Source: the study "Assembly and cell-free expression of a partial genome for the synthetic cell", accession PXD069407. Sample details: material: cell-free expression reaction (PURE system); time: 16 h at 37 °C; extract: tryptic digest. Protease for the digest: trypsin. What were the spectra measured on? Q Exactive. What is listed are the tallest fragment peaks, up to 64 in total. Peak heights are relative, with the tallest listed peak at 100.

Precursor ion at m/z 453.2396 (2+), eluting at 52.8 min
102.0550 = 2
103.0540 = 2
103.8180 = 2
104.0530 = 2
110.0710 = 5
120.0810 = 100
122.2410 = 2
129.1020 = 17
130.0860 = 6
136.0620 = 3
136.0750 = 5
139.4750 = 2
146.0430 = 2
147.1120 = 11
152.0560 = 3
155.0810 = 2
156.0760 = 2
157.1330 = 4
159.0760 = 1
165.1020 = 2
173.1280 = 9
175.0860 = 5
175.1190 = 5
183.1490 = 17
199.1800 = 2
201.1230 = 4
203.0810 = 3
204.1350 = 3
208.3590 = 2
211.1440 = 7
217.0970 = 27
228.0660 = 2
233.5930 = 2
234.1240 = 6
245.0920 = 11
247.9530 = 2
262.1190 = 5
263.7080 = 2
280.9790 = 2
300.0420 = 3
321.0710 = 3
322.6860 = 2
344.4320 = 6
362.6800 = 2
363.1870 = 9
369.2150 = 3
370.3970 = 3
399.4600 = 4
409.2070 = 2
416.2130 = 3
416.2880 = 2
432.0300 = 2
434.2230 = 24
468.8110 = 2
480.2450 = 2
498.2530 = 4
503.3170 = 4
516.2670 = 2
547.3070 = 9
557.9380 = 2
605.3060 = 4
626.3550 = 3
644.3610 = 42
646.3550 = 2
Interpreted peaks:
- y1 +K, 147.1120
- y3 +SE, 363.1870
- y4 +A, 434.2230
- y5 +I, 547.3070
- y6 +P, 644.3610
- y6(2+), 322.6860
- b2 +FN, 262.1190
- y1-H2O, 129.1020
- y1-NH3, 130.0860
- y4-H2O, 416.2130
- y6-H2O, 626.3550
- b2-NH3, 245.0920
- a2, 234.1240
- internal-AS, 159.0760
- internal-PI-CO, 183.1490
- internal-PI, 211.1440
- internal-PIAS, 369.2150
- internal-PIASE, 498.2530
- Imm-E, 102.0550
- Imm-F, 120.0810
Peptide: FNPIASEK
How sure: confident
Other possibilities: none found
Theoretical neutral mass: 904.4654 Da; Matched intensity: 65%; Protein match: Small ribosomal subunit protein bS16 (rpsP, P0A7T5); Residues: 39-46; Observed mass: 904.465 Da; Peptide ends: one end was not made by the enzyme; Residues the ladder does not order: F1-N2, S6-E7